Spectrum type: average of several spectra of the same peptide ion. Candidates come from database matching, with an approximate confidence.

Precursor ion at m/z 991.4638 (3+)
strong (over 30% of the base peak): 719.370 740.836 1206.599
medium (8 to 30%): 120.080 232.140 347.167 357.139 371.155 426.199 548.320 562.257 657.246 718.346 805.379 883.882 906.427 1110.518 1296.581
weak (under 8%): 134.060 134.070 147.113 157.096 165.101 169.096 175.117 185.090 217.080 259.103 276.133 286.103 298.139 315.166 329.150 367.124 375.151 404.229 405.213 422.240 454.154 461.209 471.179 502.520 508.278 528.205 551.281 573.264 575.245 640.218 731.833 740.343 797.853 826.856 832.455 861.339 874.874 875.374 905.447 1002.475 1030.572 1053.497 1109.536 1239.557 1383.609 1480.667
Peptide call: GLNFAVQYQGKN(deam)GNPSGEGFTSGVTNN(deam)GR
P(correct): 0.75
Next best: GLNFAVQYQGKNGN(deam)PSGEGFTSGVTNN(deam)GR 0.15; GLN(deam)FAVQYQGKNGNPSGEGFTSGVTNN(deam)GR 0.10
From protein: Outer membrane porin C (ompC, P06996)
Residues: 163-191
Interpreted peaks (best match):
y1 175.117
y2 232.140
y3 347.167
y4 461.209
y5 562.257
y7 718.346
y8 805.379
y9 906.427
y10 1053.497
y11 1110.518
y12 1239.557
y13 1296.581
y14 1383.609
y15 1480.667
y15 2+ 740.836
y16 2+ 797.853
y18 2+ 883.882
y15-H2O 2+ 731.833
y18-H2O 2+ 874.874
y18-NH3 2+ 875.374
int(GV) 157.096
int(PS) 185.090
int(VTN) 315.166
int(PSGE) 371.155
int(PSGEGF) 575.245
imm. F 120.080

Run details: Organism: Escherichia coli. The method of fragmentation was HCD.